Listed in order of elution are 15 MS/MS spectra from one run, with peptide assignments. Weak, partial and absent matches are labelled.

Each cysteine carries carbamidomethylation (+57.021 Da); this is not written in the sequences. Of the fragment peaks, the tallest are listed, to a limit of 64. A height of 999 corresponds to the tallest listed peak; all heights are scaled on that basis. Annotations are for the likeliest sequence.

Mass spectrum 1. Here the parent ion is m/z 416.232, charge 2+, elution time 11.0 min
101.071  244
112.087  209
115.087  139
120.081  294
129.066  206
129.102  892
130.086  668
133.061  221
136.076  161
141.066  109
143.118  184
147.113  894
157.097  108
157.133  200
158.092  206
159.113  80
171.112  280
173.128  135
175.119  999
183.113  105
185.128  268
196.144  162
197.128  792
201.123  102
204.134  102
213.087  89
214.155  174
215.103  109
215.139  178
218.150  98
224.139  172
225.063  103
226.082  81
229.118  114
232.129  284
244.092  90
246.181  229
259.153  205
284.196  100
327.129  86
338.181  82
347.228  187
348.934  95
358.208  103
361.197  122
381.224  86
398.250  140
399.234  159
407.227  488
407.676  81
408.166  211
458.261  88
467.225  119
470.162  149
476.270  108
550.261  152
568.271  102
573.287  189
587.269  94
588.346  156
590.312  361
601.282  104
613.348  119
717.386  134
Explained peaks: 147.11 -> y1; 246.18 -> y2; 347.23 -> y3; 476.27 -> y4; 590.31 -> y5; 129.10 -> y1-H2O; 130.09 -> y1-NH3; 458.26 -> y4-H2O; 573.29 -> y5-NH3; 224.14 -> b2-H2O; 338.18 -> b3-H2O; 467.23 -> b4-H2O; 568.27 -> b5-H2O; 101.07 -> a1; 214.16 -> a2; 407.23 -> precursor-H2O++
Proposed sequence: QLNETVK
Match probability: 0.99
Matched intensity: 37%
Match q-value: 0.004
Residues whose order the peaks leave open: Q1-L2

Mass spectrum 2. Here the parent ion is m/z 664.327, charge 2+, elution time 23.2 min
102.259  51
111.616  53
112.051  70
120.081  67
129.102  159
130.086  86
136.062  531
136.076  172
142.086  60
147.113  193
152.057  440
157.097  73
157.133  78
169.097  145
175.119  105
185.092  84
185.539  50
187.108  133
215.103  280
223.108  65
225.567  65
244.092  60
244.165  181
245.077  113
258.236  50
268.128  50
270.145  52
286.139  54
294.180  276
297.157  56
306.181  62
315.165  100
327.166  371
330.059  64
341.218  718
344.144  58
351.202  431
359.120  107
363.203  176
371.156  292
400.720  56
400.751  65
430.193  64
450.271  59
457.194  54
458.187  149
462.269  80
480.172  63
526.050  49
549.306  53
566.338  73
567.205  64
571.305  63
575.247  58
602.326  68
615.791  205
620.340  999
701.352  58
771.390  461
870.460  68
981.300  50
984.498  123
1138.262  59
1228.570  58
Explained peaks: 147.11 -> y1; 244.17 -> y2; 341.22 -> y3; 571.31 -> y5; 771.39 -> y7; 870.46 -> y8; 984.50 -> y9; 1228.57 -> y11; 215.10 -> b2; 344.14 -> b3; 458.19 -> b4; 129.10 -> y1-H2O; 130.09 -> y1-NH3; 187.11 -> a2; 430.19 -> a4; 359.12 -> int. DEN; 457.19 -> int. ETEP
Proposed sequence: VDENVAETEPPK
Match probability: 0.90
Matched intensity: 32%
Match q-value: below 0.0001
Residues whose order the peaks leave open: A6-E7, T8-E9

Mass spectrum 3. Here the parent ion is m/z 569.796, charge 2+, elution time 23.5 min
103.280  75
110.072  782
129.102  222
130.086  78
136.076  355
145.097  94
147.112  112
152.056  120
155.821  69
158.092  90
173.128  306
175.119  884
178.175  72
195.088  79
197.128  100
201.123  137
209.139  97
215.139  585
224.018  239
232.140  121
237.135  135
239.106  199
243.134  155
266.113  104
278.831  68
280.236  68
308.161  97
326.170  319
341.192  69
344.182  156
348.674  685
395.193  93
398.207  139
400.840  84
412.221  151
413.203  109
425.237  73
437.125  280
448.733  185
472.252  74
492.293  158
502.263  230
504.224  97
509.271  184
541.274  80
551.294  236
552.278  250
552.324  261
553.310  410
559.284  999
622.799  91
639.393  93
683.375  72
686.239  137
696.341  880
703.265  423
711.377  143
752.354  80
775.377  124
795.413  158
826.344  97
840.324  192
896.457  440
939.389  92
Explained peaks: 175.12 -> y1; 502.26 -> y4; 559.28 -> y5; 696.34 -> y6; 348.67 -> y6++; 795.41 -> y7; 398.21 -> y7++; 896.46 -> y8; 448.73 -> y8++; 243.13 -> b2; 344.18 -> b3; 158.09 -> y1-NH3; 541.27 -> y5-H2O; 326.17 -> b3-H2O; 425.24 -> b4-H2O; 215.14 -> a2; 173.13 -> int. TV-CO; 195.09 -> int. HG; 201.12 -> int. TV; 209.14 -> int. VH-CO; 237.14 -> int. VH; 110.07 -> H immonium
Proposed sequence: EITVHGPTER
Match probability: 0.99
Matched intensity: 55%
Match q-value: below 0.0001
Residues whose order the peaks leave open: E1-I2, P7-E9

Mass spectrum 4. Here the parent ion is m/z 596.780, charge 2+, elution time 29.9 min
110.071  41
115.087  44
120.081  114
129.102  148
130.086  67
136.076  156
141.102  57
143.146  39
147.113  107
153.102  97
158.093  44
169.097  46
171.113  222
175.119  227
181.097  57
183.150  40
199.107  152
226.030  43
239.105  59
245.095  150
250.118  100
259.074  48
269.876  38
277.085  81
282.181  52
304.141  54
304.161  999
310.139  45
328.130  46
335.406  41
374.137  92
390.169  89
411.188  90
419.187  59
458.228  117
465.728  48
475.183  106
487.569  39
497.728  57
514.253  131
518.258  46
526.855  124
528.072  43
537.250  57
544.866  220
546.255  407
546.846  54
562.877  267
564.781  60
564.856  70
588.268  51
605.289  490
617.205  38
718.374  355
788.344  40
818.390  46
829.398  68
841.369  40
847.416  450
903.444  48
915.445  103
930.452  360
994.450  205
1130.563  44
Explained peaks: 175.12 -> y1; 304.16 -> y2; 419.19 -> y3; 518.26 -> y4; 605.29 -> y5; 718.37 -> y6; 847.42 -> y7; 994.45 -> y8; 497.73 -> y8++; 546.26 -> y9++; 199.11 -> b2; 475.18 -> b4; 588.27 -> b5; 158.09 -> y1-NH3; 829.40 -> y7-H2O; 930.45 -> y8-CH4SO; 465.73 -> y8-CH4SO++; 514.25 -> y9-CH4SO++; 537.25 -> y9-H2O++; 181.10 -> b2-H2O; 328.13 -> b3-H2O; 411.19 -> b4-CH4SO; 171.11 -> a2; 564.78 -> precursor-CH4SO++; 245.10 -> int. PM(ox); 259.07 -> int. M(ox)E-H2O; 277.09 -> int. M(ox)E; 374.14 -> int. PM(ox)E; 390.17 -> int. M(ox)EI
Proposed sequence: TPM(ox)EISVDER
Match probability: 0.99
Matched intensity: 66%
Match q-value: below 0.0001
Residues whose order the peaks leave open: none

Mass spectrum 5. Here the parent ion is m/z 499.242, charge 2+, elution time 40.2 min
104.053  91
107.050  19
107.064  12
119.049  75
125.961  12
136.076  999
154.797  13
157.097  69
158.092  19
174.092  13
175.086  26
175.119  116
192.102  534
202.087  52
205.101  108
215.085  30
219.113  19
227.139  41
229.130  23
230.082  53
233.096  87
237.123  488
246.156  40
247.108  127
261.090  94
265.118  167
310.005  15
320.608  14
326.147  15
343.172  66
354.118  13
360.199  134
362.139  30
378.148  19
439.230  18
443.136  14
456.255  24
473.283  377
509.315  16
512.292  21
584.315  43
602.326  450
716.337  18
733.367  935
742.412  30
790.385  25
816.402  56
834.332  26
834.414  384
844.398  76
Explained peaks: 175.12 -> y1; 246.16 -> y2; 360.20 -> y3; 473.28 -> y4; 602.33 -> y5; 733.37 -> y6; 834.41 -> y7; 265.12 -> b2; 158.09 -> y1-NH3; 229.13 -> y2-NH3; 343.17 -> y3-NH3; 456.26 -> y4-NH3; 584.32 -> y5-H2O; 716.34 -> y6-NH3; 816.40 -> y7-H2O; 247.11 -> b2-H2O; 378.15 -> b3-H2O; 237.12 -> a2; 205.10 -> int. TM-CO; 215.09 -> int. TM-H2O; 233.10 -> int. TM; 261.09 -> int. ME; 362.14 -> int. TME; 104.05 -> M immonium; 136.08 -> Y immonium
Proposed sequence: YTMEINAR
Match probability: 0.99
Matched intensity: 80%
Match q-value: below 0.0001
Residues whose order the peaks leave open: none

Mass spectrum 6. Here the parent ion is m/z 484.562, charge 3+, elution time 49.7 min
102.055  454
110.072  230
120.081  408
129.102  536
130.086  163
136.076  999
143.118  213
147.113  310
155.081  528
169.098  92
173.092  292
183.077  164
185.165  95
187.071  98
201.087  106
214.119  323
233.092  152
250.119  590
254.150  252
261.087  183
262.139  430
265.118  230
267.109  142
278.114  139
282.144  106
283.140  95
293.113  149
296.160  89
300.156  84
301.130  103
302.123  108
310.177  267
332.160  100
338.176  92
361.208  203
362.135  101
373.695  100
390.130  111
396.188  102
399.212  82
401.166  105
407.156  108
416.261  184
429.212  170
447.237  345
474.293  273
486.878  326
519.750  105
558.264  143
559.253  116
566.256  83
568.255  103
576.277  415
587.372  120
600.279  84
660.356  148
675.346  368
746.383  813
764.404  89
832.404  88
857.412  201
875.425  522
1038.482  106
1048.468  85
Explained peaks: 147.11 -> y1; 310.18 -> y2; 447.24 -> y3; 576.28 -> y4; 675.35 -> y5; 338.18 -> y5++; 746.38 -> y6; 373.70 -> y6++; 875.43 -> y7; 1038.48 -> y8; 519.75 -> y8++; 201.09 -> b2; 300.16 -> b3; 129.10 -> y1-H2O; 130.09 -> y1-NH3; 558.26 -> y4-H2O; 857.41 -> y7-H2O; 429.21 -> y7-H2O++; 568.26 -> y9-NH3++; 183.08 -> b2-H2O; 282.14 -> b3-H2O; 396.19 -> b4-H2O; 559.25 -> b5-H2O; 102.06 -> a1; 173.09 -> a2; 214.12 -> int. VN; 250.12 -> int. NY-CO; 265.12 -> int. YE-CO; 267.11 -> int. EH; 278.11 -> int. NY; 293.11 -> int. YE; 301.13 -> int. HY; 407.16 -> int. NYE; 110.07 -> H immonium; 136.08 -> Y immonium
Proposed sequence: EAVNYEAVEHYK
Match probability: 0.90
Matched intensity: 65%
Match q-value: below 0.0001
Residues whose order the peaks leave open: E1-A2
Further peaks fit a co-eluting peptide: VKDEFGDGELVDK, 3+, precursor 484.24. Ions: 262.14 -> y2; 361.21 -> y3; 474.29 -> y4; 660.36 -> y6; 832.40 -> y8

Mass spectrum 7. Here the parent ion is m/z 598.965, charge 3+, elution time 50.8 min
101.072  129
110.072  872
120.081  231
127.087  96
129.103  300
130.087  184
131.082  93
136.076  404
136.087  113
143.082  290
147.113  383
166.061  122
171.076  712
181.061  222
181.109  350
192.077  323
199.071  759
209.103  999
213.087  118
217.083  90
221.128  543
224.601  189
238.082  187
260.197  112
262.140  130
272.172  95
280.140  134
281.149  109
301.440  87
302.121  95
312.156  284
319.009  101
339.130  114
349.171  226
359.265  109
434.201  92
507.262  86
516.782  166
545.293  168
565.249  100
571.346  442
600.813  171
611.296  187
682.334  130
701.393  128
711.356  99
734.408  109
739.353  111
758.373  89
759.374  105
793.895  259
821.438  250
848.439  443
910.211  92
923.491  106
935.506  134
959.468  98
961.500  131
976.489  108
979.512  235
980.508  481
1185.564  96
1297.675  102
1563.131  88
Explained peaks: 147.11 -> y1; 262.14 -> y2; 349.17 -> y3; 565.25 -> y5; 848.44 -> y8; 976.49 -> y9; 1297.68 -> y12; 758.37 -> y14++; 793.90 -> y15++; 209.10 -> b2; 280.14 -> b3; 611.30 -> b6; 682.33 -> b7; 129.10 -> y1-H2O; 130.09 -> y1-NH3; 959.47 -> y9-NH3; 181.11 -> a2; 101.07 -> Q immonium; 110.07 -> H immonium
Proposed sequence: AHASMLAHQGLITDSDK
Match probability: 0.99
Matched intensity: 37%
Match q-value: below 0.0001
Residues whose order the peaks leave open: A1-H2, S4-M5, G10-I12, T13-D14

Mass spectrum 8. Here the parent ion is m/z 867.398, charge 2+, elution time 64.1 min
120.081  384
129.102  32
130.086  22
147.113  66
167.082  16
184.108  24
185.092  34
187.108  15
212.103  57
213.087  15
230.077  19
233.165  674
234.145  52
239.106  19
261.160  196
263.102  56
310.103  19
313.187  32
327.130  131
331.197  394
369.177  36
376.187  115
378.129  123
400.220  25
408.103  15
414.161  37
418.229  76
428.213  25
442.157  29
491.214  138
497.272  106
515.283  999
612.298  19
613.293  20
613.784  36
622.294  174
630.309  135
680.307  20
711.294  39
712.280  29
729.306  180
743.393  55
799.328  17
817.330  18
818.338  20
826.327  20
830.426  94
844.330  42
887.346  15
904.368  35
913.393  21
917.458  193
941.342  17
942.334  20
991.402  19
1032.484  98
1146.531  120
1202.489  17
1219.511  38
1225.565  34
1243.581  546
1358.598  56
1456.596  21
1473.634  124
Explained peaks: 147.11 -> y1; 234.15 -> y2; 331.20 -> y3; 418.23 -> y4; 515.28 -> y5; 630.31 -> y6; 743.39 -> y7; 830.43 -> y8; 917.46 -> y9; 1032.48 -> y10; 1146.53 -> y11; 1243.58 -> y12; 622.29 -> y12++; 1358.60 -> y13; 1473.63 -> y14; 261.16 -> b2; 376.19 -> b3; 491.21 -> b4; 817.33 -> b7; 904.37 -> b8; 991.40 -> b9; 1219.51 -> b11; 129.10 -> y1-H2O; 130.09 -> y1-NH3; 313.19 -> y3-H2O; 400.22 -> y4-H2O; 497.27 -> y5-H2O; 612.30 -> y6-H2O; 1225.57 -> y12-H2O; 613.78 -> y12-NH3++; 1456.60 -> y14-NH3; 799.33 -> b7-H2O; 887.35 -> b8-NH3; 1202.49 -> b11-NH3; 233.17 -> a2; 167.08 -> int. PS-H2O; 184.11 -> int. PN-CO; 185.09 -> int. PS; 212.10 -> int. PN; 213.09 -> int. DP; 230.08 -> int. ND; 263.10 -> int. FD; 327.13 -> int. DPN; 369.18 -> int. PSPS; 378.13 -> int. FDD; 414.16 -> int. PNDS; 442.16 -> int. DDPN; 120.08 -> F immonium
Proposed sequence: LFDDPNDSSLDPSPSK
Match probability: 0.99
Matched intensity: 92%
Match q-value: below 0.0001
Residues whose order the peaks leave open: L1-F2

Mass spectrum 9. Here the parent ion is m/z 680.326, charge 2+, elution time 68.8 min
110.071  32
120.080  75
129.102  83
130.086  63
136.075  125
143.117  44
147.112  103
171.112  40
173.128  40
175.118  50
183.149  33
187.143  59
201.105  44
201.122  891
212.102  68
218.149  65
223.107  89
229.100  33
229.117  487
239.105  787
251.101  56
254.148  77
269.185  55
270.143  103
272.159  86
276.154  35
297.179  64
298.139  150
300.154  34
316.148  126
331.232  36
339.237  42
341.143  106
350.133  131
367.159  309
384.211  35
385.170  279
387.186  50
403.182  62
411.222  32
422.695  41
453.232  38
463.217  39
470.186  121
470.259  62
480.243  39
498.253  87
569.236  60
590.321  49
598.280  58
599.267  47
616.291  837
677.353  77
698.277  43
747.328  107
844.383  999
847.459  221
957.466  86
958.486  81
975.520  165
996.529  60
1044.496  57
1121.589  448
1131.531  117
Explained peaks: 147.11 -> y1; 276.15 -> y2; 616.29 -> y5; 747.33 -> y6; 844.38 -> y7; 422.70 -> y7++; 957.47 -> y8; 1044.50 -> y9; 1131.53 -> y10; 229.12 -> b2; 316.15 -> b3; 403.18 -> b4; 129.10 -> y1-H2O; 130.09 -> y1-NH3; 387.19 -> y3-H2O; 598.28 -> y5-H2O; 599.27 -> y5-NH3; 298.14 -> b3-H2O; 385.17 -> b4-H2O; 498.25 -> b5-H2O; 201.12 -> a2; 201.11 -> int. PM-CO; 212.10 -> int. PN; 229.10 -> int. PM; 341.14 -> int. PNE; 470.19 -> int. PNEE; 569.24 -> int. PMPNE; 698.28 -> int. PMPNEE
Proposed sequence: DLSSLPMPNEEK
Match probability: 0.99
Matched intensity: 58%
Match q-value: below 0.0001
Residues whose order the peaks leave open: D1-L2, P8-E10

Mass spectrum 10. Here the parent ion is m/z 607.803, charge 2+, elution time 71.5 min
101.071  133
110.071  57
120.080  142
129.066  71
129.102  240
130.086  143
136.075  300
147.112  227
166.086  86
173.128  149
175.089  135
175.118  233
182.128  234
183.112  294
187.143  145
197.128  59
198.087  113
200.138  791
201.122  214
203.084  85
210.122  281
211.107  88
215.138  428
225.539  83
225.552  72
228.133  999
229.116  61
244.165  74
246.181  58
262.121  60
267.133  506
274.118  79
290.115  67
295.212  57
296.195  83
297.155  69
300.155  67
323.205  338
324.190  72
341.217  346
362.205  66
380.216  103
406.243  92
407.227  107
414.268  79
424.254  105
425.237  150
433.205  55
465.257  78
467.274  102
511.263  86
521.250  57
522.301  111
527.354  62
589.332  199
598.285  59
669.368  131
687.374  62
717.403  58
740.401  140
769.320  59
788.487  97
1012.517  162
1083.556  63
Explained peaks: 175.12 -> y1; 522.30 -> y4; 669.37 -> y5; 740.40 -> y6; 1012.52 -> y9; 1083.56 -> y10; 203.08 -> b2; 175.09 -> a2; 101.07 -> Q immonium; 120.08 -> F immonium; 136.08 -> Y immonium
Proposed sequence: MAGSQAFLAYR
Match probability: 0.90
Matched intensity: 16%
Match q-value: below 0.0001
Residues whose order the peaks leave open: G3-Q5, L8-Y10

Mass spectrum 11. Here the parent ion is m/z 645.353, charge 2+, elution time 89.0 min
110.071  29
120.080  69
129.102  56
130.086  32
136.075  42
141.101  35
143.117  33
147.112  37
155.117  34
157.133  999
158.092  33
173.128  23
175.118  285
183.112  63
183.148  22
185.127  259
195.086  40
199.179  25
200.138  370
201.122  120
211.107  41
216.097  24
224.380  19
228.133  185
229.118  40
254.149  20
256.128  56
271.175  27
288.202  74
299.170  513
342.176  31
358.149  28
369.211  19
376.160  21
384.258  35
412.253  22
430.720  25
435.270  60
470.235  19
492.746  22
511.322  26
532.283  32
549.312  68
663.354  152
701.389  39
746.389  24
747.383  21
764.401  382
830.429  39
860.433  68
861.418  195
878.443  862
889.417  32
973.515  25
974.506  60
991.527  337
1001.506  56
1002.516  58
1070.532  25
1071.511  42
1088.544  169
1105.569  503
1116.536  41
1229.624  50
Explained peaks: 175.12 -> y1; 288.20 -> y2; 435.27 -> y3; 549.31 -> y4; 663.35 -> y5; 764.40 -> y6; 878.44 -> y7; 991.53 -> y8; 1105.57 -> y9; 185.13 -> b2; 299.17 -> b3; 412.25 -> b4; 158.09 -> y1-NH3; 532.28 -> y4-NH3; 746.39 -> y6-H2O; 860.43 -> y7-H2O; 861.42 -> y7-NH3; 430.72 -> y7-H2O++; 973.52 -> y8-H2O; 974.51 -> y8-NH3; 1088.54 -> y9-NH3; 157.13 -> a2; 271.18 -> a3; 384.26 -> a4; 200.14 -> int. IN-CO; 216.10 -> int. NT; 228.13 -> int. IN; 342.18 -> int. NLN; 376.16 -> int. NNF; 120.08 -> F immonium
Proposed sequence: AINLNTNNFIR
Match probability: 0.99
Matched intensity: 82%
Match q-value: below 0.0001
Residues whose order the peaks leave open: A1-I2

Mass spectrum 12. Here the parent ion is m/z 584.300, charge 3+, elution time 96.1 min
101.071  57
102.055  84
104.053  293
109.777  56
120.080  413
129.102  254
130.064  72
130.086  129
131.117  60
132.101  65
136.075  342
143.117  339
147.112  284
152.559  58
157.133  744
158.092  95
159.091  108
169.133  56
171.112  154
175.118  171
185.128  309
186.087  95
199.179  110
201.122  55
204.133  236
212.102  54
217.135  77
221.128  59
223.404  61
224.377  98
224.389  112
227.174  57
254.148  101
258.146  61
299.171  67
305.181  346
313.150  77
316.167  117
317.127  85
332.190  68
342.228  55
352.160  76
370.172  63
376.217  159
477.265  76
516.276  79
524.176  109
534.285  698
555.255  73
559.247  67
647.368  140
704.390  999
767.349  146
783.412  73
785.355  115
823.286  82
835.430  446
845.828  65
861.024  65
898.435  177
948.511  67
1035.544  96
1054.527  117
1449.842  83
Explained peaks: 147.11 -> y1; 204.13 -> y2; 305.18 -> y3; 376.22 -> y4; 477.27 -> y5; 534.29 -> y6; 647.37 -> y7; 704.39 -> y8; 835.43 -> y9; 948.51 -> y10; 1035.54 -> y11; 185.13 -> b2; 316.17 -> b3; 129.10 -> y1-H2O; 130.09 -> y1-NH3; 516.28 -> y6-H2O; 555.26 -> b6-NH3; 785.36 -> b9-H2O; 898.44 -> b10-H2O; 157.13 -> a2; 143.12 -> int. GI-CO; 158.09 -> int. AN-CO; 171.11 -> int. GI; 186.09 -> int. AN; 201.12 -> int. SL; 317.13 -> int. MAN; 104.05 -> M immonium
Proposed sequence: AIMANAGSSLMGIGTATGK
Match probability: 0.99
Matched intensity: 65%
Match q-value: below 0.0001
Residues whose order the peaks leave open: A1-I2, A4-S8

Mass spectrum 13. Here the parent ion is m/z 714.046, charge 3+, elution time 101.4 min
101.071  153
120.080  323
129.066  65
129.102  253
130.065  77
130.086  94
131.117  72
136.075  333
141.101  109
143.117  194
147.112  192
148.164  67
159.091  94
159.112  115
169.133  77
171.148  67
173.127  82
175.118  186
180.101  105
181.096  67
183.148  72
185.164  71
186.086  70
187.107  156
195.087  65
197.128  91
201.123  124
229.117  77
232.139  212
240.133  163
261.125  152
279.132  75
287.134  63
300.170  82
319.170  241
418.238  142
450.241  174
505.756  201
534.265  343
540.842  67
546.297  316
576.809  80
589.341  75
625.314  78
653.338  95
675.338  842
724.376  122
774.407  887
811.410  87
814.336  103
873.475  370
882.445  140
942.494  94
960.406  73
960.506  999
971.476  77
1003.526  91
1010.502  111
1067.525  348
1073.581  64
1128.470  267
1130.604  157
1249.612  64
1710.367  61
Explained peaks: 175.12 -> y1; 232.14 -> y2; 319.17 -> y3; 418.24 -> y4; 546.30 -> y5; 675.34 -> y6; 774.41 -> y7; 873.48 -> y8; 960.51 -> y9; 1073.58 -> y10; 1130.60 -> y11; 261.13 -> b2; 653.34 -> b6; 724.38 -> b7; 811.41 -> b8; 882.45 -> b9; 1010.50 -> b10; 505.76 -> b10++; 1067.53 -> b11; 534.27 -> b11++; 942.49 -> y9-H2O; 197.13 -> b2-CH4SO; 589.34 -> b6-CH4SO; 1003.53 -> b11-CH4SO; 625.31 -> b13-H2O++; 159.11 -> int. SV-CO; 173.13 -> int. IS-CO; 186.09 -> int. QG; 187.11 -> int. SV; 201.12 -> int. IS; 229.12 -> int. VE; 287.13 -> int. SAQ; 101.07 -> Q immonium
Proposed sequence: LM(ox)LAHAASAQGISVVEQVSGR
Match probability: 0.99
Matched intensity: 66%
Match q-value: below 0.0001
Residues whose order the peaks leave open: L1-M2, L3-A6

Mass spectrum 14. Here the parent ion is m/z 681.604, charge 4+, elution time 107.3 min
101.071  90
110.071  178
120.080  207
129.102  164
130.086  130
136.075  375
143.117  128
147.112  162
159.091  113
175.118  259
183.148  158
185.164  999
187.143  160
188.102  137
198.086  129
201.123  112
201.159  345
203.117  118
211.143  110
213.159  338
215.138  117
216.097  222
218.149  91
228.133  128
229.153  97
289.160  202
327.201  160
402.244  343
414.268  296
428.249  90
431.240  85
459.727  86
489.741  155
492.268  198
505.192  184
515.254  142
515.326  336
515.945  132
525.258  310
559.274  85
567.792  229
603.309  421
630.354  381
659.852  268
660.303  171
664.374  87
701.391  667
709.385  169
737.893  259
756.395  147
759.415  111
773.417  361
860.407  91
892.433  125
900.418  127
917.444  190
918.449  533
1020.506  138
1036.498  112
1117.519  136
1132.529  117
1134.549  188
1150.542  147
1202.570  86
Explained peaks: 147.11 -> y1; 218.15 -> y2; 414.27 -> y4; 918.45 -> y8; 459.73 -> y8++; 567.79 -> b10++; 603.31 -> b11++; 659.85 -> b12++; 709.39 -> b13++; 737.89 -> b14++; 492.27 -> b14+++; 773.42 -> b15++; 515.95 -> b15+++; 129.10 -> y1-H2O; 130.09 -> y1-NH3; 201.12 -> y2-NH3; 559.27 -> b10-NH3++; 228.13 -> int. VGA; 505.19 -> int. PEYD; 110.07 -> H immonium; 136.08 -> Y immonium
Proposed sequence: RLVAYHEAGHALVGALM(ox)PEYDPVAK
Match probability: 0.90
Matched intensity: 35%
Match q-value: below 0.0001
Residues whose order the peaks leave open: R1-H10, L16-M17, P18-D21, P22-V23

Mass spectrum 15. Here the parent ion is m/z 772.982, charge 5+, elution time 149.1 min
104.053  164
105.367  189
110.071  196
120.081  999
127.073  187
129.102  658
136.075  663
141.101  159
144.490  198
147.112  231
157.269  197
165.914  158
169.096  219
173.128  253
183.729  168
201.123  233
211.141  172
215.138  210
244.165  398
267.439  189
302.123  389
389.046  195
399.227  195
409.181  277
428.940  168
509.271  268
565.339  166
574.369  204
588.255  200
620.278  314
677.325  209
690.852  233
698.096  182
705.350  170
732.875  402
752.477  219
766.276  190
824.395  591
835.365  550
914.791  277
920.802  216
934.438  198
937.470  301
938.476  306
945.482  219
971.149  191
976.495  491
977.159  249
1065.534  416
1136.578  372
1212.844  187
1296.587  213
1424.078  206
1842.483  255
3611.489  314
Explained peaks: 147.11 -> y1; 244.17 -> y2; 976.50 -> y25+++; 620.28 -> b5; 835.37 -> b7; 934.44 -> b8; 129.10 -> y1-H2O; 409.18 -> b7-H2O++; 110.07 -> H immonium; 120.08 -> F immonium; 136.08 -> Y immonium
Proposed sequence: DRYNASQVPAEWHGWLHFITDHTGDELLSLKPK
Match probability: 0.60

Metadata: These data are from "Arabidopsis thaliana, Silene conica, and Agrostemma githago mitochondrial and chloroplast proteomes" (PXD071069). Sample conditions: organism: Arabidopsis thaliana; strain: Col-0; material: purified chloroplasts from rosette leaves; time: about 9 weeks after sowing; medium: potting mix, short day (10 h light); extract: PreOmics iST lysis, S-trap tryptic digest. Digestion protease: trypsin. Tandem mass spectra were obtained on Q Exactive HF by means of HCD fragmentation.